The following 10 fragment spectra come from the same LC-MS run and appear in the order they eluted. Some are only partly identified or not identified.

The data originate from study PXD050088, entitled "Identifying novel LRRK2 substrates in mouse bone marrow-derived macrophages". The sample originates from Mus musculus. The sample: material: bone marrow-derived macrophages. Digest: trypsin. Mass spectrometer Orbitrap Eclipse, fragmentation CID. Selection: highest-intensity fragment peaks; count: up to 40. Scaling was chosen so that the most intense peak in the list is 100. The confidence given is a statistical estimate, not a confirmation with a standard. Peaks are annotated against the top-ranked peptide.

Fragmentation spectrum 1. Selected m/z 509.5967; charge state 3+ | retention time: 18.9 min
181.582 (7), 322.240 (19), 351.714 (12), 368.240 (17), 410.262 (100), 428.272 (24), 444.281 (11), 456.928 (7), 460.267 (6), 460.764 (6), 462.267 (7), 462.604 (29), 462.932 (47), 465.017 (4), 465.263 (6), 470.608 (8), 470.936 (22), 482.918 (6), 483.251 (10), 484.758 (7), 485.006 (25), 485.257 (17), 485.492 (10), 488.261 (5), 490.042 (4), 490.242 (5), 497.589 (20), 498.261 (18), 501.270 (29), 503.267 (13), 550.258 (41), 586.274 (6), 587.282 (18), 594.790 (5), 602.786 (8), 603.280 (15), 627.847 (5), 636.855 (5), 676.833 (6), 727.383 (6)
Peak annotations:
| m/z | ion |
|---|---|
| 428.27 | y3 +PRR |
| 727.38 | y6 +PSD |
| 550.26 | b7++ |
| 676.83 | b9++ +PR |
| 410.26 | y3-H2O |
| 484.76 | y9-H3PO4++ |
| 351.71 | b4-H3PO4++ |
| 501.27 | b7-H3PO4++ |
| 627.85 | b9-H3PO4++ |
Best hit: (tmtpro)-RTGT(ph)PSDPRR
Confidence: moderate, 75%
Runners-up: (tmtpro)-RT(ph)GTPSDPRR [very weak, 10%]

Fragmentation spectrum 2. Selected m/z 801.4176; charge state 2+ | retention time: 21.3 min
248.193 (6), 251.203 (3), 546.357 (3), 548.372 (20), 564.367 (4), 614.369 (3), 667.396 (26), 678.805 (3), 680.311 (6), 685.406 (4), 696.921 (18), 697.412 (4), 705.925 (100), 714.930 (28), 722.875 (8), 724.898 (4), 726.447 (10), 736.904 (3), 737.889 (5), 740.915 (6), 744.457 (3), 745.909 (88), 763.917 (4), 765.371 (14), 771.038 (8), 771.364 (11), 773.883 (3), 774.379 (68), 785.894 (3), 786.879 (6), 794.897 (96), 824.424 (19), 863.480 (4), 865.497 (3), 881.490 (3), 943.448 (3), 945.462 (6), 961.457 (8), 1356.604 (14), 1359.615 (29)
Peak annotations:
| m/z | ion |
|---|---|
| 548.37 | y2 +PK(tmtpro) |
| 685.41 | b3 +(tmtpro)-HRS |
| 667.40 | b3-H2O |
Best hit: (tmtpro)-HRSSS(ph)DPK(tmtpro)
Confidence: weak, 45%
Runners-up: (tmtpro)-HRSS(ph)SDPK(tmtpro) [very weak, 35%]; (tmtpro)-HRS(ph)SSDPK(tmtpro) [very weak, 5%]

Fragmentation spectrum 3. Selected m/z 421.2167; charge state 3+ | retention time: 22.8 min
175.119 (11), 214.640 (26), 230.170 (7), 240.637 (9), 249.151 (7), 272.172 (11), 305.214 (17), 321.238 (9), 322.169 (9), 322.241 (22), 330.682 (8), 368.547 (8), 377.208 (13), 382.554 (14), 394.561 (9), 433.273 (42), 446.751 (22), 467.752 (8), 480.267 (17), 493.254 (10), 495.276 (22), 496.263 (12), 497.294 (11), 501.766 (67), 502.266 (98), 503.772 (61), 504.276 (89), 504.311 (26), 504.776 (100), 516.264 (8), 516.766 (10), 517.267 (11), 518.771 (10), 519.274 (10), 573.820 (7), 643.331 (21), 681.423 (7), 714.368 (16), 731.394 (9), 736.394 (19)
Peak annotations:
| m/z | ion |
|---|---|
| 175.12 | y1 +R |
| 214.64 | y3++ +PR |
| 433.27 | b1 +(tmtpro)-Q |
| 504.31 | b2 +A |
| 497.29 | y4-H3PO4 |
| 249.15 | y4-H3PO4++ |
| 330.68 | y5-H3PO4++ |
| 731.39 | y6-H3PO4 |
| 736.39 | b4-H3PO4 |
| 495.28 | b6-H3PO4++ |
| 305.21 | intact tag |
Best hit: (tmtpro)-QAYS(ph)PRR
Confidence: very strong, 99%
Runners-up: none found
Molecular formula: C45[13C]7H86N15[15N]2O17P | Explained intensity: 22%

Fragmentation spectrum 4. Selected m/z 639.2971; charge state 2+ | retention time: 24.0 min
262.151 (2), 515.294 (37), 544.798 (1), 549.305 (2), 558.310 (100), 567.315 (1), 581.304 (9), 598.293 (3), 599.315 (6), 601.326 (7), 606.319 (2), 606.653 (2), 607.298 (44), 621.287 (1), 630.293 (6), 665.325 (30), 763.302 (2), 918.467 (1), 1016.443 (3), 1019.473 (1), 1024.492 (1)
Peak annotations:
| m/z | ion |
|---|---|
| 262.15 | y2 +SR |
| 515.29 | y5 +PGV |
| 763.30 | b4 |
| 1016.44 | b7 +PGV |
| 665.33 | b4-H3PO4 |
| 918.47 | b7-H3PO4 |
| 607.30 | precursor-CH4SO++ |
| 630.29 | precursor-H2O++ |
Best hit: (tmtpro)-M(ox)SGS(ph)PGVSR
Confidence: moderate, 80%
Runners-up: (tmtpro)-M(ox)S(ph)GSPGVSR [very weak, 10%]

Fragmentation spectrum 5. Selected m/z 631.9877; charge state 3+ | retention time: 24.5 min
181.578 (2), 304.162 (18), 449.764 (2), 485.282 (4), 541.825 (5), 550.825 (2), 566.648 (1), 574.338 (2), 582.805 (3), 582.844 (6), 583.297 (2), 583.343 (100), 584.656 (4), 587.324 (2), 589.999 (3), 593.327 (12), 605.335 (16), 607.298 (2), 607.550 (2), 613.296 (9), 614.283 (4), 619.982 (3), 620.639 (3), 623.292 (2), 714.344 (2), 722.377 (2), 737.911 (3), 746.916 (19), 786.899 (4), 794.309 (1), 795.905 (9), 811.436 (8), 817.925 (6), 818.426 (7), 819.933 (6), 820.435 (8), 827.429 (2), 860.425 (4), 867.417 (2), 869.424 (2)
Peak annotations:
| m/z | ion |
|---|---|
| 304.16 | y2 +ER |
| 449.76 | b6++ |
| 485.28 | b7++ +A |
| 541.83 | b8++ +L |
| 795.91 | b12++ |
| 860.43 | b13++ +E |
| 613.30 | y5-H2O |
| 614.28 | y5-NH3 |
| 714.34 | y6-H3PO4 |
| 794.31 | y6-H2O |
| 827.43 | y7-H3PO4 |
| 583.34 | b9-H3PO4++ |
| 722.38 | b11-H2O++ |
| 746.92 | b12-H3PO4++ |
| 786.90 | b12-H2O++ |
| 811.44 | b13-H3PO4++ |
Best hit: (tmtpro)-HRATGAALT(ph)PTEER
Confidence: strong, 90%
Runners-up: none found
Molecular formula: C70[13C]7H130N23[15N]2O28P | Explained intensity: 66%

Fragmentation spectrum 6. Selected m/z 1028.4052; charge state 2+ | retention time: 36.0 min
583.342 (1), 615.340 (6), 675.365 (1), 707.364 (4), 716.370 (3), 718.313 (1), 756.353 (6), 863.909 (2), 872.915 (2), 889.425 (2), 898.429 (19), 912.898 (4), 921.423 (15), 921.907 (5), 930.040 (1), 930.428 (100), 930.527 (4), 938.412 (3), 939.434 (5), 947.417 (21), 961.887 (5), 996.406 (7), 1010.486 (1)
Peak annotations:
| m/z | ion |
|---|---|
| 615.34 | b8++ |
| 756.35 | b10++ +S(ph)D |
| 961.89 | b13++ +S(ph)ED |
| 707.36 | b10-H3PO4++ |
| 912.90 | b13-H3PO4++ |
| 996.41 | precursor-CH4SO++ |
Best hit: (tmtpro)-GPVPM(ox)RRDS(ph)DS(ph)EDD
Confidence: weak, 60%
Runners-up: none found

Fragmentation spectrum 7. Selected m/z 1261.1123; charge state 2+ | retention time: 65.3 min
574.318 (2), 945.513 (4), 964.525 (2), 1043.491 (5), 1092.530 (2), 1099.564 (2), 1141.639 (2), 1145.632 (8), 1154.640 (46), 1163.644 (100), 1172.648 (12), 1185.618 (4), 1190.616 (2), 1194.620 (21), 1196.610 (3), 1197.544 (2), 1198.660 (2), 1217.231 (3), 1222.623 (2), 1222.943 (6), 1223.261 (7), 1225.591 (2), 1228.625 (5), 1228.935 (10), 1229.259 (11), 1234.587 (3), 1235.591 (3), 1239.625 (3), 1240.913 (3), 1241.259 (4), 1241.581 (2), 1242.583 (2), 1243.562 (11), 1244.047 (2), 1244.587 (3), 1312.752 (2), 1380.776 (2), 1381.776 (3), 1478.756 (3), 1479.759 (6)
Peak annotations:
| m/z | ion |
|---|---|
| 1141.64 | y8 |
| 1198.66 | y9 +G |
| 1478.76 | y11 +S(ph)L |
| 1043.49 | b6 |
| 1380.78 | y11-H3PO4 |
| 945.51 | b6-H3PO4 |
| 1225.59 | b8-H3PO4 |
| 1479.76 | y11 isotope |
Best hit: (tmtpro)-RAQS(ph)TDS(ph)LGTSSSLQSK(tmtpro)
Confidence: weak, 45%
Runners-up: (tmtpro)-RAQST(ph)DS(ph)LGTSSSLQSK(tmtpro) [very weak, 10%]

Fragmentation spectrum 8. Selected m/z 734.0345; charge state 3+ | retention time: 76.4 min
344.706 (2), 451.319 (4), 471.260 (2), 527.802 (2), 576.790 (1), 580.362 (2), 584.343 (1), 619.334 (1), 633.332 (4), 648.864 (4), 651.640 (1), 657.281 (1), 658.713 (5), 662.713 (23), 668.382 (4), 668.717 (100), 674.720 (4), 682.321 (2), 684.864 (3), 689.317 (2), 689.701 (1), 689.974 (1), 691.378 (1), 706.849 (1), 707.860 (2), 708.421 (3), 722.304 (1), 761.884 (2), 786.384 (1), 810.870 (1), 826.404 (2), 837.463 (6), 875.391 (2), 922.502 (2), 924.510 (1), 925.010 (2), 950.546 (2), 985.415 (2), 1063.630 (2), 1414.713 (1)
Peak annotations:
| m/z | ion |
|---|---|
| 451.32 | y1 +K(tmtpro) |
| 580.36 | y2 +E |
| 708.42 | y3 +Q |
| 837.46 | y4 +E |
| 950.55 | y5 +I |
| 1063.63 | y6 +L |
| 1414.71 | y9 +PSS(ph) |
| 707.86 | y9++ |
| 786.38 | b4 |
| 682.32 | b9++ |
| 810.87 | b11++ +EQ |
| 875.39 | b12++ +E |
| 344.71 | b4-H3PO4++ |
| 576.79 | b8-H3PO4++ |
| 633.33 | b9-H3PO4++ |
| 761.88 | b11-H3PO4++ |
| 826.40 | b12-H3PO4++ |
Best hit: (tmtpro)-S(ph)ASRPSS(ph)LIEQEK(tmtpro)
Confidence: weak, 45%
Runners-up: (tmtpro)-S(ph)ASRPS(ph)SLIEQEK(tmtpro) [very weak, 30%]; (tmtpro)-SAS(ph)RPSS(ph)LIEQEK(tmtpro) [very weak, 15%]; (tmtpro)-SAS(ph)RPS(ph)SLIEQEK(tmtpro) [very weak, 10%]

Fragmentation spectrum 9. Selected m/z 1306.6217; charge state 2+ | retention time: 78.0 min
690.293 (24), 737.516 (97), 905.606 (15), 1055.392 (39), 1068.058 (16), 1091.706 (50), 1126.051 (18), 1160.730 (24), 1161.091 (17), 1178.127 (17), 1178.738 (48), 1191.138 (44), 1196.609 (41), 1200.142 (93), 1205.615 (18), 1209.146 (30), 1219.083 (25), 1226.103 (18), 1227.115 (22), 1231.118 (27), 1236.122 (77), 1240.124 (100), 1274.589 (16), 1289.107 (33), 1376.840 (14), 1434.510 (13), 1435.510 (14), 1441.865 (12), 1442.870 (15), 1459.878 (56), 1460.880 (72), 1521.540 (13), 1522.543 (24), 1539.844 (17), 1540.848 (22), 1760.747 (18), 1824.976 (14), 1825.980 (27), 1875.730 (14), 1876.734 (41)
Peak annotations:
| m/z | ion |
|---|---|
| 690.29 | y7 |
| 1055.39 | y10 +PTS(ph) |
| 1434.51 | y13 +PTT(ph) |
| 1521.54 | y14 +S |
| 1875.73 | y18 |
| 737.52 | b1 +(tmtpro)-K(tmtpro) |
| 905.61 | b3 +PA |
| 1091.71 | b5 +SV |
| 1178.74 | b6 +S |
| 1376.84 | b8 +PT |
| 1160.73 | b6-H2O |
| 1459.88 | b9-H3PO4 |
| 1539.84 | b9-H2O |
| 1824.98 | b12-H3PO4 |
| 1435.51 | y13 isotope |
| 1460.88 | b9-H3PO4 isotope |
| 1540.85 | b9-H2O isotope |
| 1825.98 | b12-H3PO4 isotope |
Best hit: (tmtpro)-K(tmtpro)PASVSPTT(ph)PTS(ph)PTEGEAS
Confidence: moderate, 80%
Runners-up: (tmtpro)-K(tmtpro)PASVSPTT(ph)PT(ph)SPTEGEAS [very weak, 5%]

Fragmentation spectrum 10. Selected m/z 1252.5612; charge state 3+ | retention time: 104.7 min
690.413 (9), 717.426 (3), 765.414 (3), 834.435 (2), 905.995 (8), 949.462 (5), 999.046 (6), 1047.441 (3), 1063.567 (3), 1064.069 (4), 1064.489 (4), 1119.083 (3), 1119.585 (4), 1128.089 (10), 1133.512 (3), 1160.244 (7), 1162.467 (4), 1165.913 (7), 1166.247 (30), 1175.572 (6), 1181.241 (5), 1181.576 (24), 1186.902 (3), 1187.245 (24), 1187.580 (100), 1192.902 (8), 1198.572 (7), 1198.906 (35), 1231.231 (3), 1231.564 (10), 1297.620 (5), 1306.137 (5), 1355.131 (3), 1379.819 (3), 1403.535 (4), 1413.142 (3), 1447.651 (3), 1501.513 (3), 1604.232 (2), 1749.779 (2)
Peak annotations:
| m/z | ion |
|---|---|
| 717.43 | y6 |
| 1379.82 | y9 +K(tmtpro)TE |
| 690.41 | y9++ |
| 906.00 | y13++ |
| 999.05 | y15++ +SV |
| 1063.57 | y16++ +E |
| 1128.09 | y17++ +E |
| 1297.62 | y20++ +S(ph)GD |
| 1355.13 | y21++ +D |
| 765.41 | b4 |
| 1047.44 | b6 +S(ph)D |
| 1162.47 | b7 +D |
| 1501.51 | b10 +S(ph)GD |
| 1119.08 | y17-H2O++ |
| 1119.59 | y17-NH3++ |
| 1306.14 | y21-H3PO4++ |
| 834.44 | b5-H3PO4 |
| 949.46 | b6-H3PO4 |
| 1064.49 | b7-H3PO4 |
| 1403.54 | b10-H3PO4 |
| 1231.23 | precursor-CH4SO+++ |
| 1064.07 | y16++ isotope |
| 1231.56 | precursor-CH4SO+++ isotope |
Best hit: (tmtpro)-M(ox)LAES(ph)DDS(ph)GDEESVSQTDK(tmtpro)TELQSTLR
Confidence: strong, 90%
Runners-up: none found
Molecular formula: C134[13C]14H247N35[15N]4O67P2S | Explained intensity: 28%